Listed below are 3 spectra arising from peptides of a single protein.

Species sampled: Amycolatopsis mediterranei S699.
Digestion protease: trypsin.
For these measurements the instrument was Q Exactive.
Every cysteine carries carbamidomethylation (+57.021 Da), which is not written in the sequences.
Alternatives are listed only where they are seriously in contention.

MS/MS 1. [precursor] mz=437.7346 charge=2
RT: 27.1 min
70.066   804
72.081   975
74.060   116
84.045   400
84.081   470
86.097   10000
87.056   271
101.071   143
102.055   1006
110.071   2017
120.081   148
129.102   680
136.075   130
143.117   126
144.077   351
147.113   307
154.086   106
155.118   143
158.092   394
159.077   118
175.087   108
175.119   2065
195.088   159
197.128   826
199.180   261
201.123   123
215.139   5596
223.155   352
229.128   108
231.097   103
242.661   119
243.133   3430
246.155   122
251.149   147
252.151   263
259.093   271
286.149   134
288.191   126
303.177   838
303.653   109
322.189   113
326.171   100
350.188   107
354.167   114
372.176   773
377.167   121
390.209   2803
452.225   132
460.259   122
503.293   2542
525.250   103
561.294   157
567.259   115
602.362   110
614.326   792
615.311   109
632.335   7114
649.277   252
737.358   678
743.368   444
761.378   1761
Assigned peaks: 175.119: y(1); 246.155: y(2); 303.177: y(3); 390.209: y(4); 503.293: y(5); 252.151: y(5)++; 632.335: y(6); 761.378: y(7); 243.133: b(2); 372.176: b(3); 158.092: y(1)-NH3; 229.128: y(2)-NH3; 286.149: y(3)-NH3; 614.326: y(6)-H2O; 615.311: y(6)-NH3; 743.368: y(7)-H2O; 354.167: b(3)-H2O; 215.139: a(2); 201.123: LS internal; 231.097: EE-CO internal; 259.093: EE internal; 84.045: immonium E-H2O; 86.097: immonium L/I; 102.055: immonium E
Possible peptides:
  LEELSGAR	0.99

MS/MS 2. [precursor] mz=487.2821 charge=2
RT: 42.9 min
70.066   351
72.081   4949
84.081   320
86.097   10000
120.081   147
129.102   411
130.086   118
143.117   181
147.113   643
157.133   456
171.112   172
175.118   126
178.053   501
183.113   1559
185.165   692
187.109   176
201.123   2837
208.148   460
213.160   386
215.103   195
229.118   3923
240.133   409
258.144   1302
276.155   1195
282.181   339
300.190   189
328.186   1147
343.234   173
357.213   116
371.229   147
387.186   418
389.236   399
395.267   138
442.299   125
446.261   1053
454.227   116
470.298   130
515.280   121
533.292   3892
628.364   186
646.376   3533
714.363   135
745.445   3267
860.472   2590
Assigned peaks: 147.113: y(1); 276.155: y(2); 389.236: y(3); 446.261: y(4); 533.292: y(5); 646.376: y(6); 745.445: y(7); 860.472: y(8); 229.118: b(2); 328.186: b(3); 129.102: y(1)-H2O; 130.086: y(1)-NH3; 258.144: y(2)-H2O; 371.229: y(3)-H2O; 515.280: y(5)-H2O; 628.364: y(6)-H2O; 201.123: a(2); 300.190: a(3); 143.117: GL-CO internal; 171.112: GL internal; 185.165: VL-CO internal; 187.109: DV-CO internal; 213.160: VL internal; 215.103: DV internal; 357.213: VLSG internal; 387.186: SGLE internal; 72.081: immonium V; 84.081: immonium K-NH3; 86.097: immonium L/I
Possible peptides:
  LDVLSGLEK	0.99

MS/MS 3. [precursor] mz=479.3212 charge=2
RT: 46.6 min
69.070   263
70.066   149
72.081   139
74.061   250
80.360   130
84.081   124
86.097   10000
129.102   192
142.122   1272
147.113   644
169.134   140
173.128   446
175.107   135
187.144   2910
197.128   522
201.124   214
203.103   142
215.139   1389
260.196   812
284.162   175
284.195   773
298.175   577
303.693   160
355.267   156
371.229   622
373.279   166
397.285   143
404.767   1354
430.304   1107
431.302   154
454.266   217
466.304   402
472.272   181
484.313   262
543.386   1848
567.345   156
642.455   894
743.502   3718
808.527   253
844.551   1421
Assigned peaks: 147.113: y(1); 260.196: y(2); 373.279: y(3); 430.304: y(4); 543.386: y(5); 642.455: y(6); 743.502: y(7); 844.551: y(8); 215.139: b(2); 129.102: y(1)-H2O; 355.267: y(3)-H2O; 197.128: b(2)-H2O; 298.175: b(3)-H2O; 567.345: b(6)-H2O; 187.144: a(2); 173.128: TV-CO internal; 175.107: TT-CO internal; 201.124: TV internal; 203.103: TT internal; 284.195: LGI internal; 371.229: TVLG internal; 72.081: immonium V; 74.061: immonium T; 84.081: immonium K-NH3; 86.097: immonium L/I
Possible peptides:
  ITTVLGILK	0.99

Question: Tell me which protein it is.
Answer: Adenylosuccinate synthetase (purA, A0A9R0P7S3).

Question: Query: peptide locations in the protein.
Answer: ITTVLGILK (259-267), LDVLSGLEK (332-340), LEELSGAR (401-408).

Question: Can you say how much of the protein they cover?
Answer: The sequence coverage is 26 of 428 residues, equal to 6%.